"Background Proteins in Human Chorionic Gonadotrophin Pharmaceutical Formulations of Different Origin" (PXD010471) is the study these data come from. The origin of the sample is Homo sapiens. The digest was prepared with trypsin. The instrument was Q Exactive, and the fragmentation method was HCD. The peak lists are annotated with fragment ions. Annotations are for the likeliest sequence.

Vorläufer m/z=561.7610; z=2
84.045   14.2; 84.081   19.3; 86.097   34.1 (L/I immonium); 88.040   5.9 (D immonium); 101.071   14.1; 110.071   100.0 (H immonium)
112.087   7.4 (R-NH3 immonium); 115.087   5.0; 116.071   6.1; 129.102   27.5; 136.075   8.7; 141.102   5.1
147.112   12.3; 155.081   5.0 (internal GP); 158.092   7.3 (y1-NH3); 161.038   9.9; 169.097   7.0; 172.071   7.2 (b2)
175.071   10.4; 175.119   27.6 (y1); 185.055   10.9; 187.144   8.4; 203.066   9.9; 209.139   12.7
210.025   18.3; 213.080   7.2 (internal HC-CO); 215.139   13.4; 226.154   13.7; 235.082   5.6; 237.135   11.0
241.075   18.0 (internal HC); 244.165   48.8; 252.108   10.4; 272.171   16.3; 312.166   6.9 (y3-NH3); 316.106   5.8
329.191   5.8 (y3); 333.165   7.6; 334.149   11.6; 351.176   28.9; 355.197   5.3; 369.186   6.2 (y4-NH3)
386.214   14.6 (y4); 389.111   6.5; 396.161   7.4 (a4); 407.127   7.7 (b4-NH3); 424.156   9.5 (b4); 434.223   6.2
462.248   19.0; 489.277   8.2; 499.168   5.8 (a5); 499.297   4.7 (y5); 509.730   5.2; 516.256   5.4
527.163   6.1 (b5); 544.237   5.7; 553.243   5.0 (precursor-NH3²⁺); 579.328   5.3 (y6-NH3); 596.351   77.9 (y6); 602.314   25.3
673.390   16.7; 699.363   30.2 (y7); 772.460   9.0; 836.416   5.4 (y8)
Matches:
- NGDHCPLGPGR	99%
PTMs: none
Theoretical neutral mass: 1121.5036 Da
Bonds covered: 8 of 10
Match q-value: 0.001
Protein: Growth/differentiation factor 15 (GDF15, Q99988)
Location: 199-209
Protein's organism: Homo sapiens
Order not shown by the fragments: N1-G2, P9-G10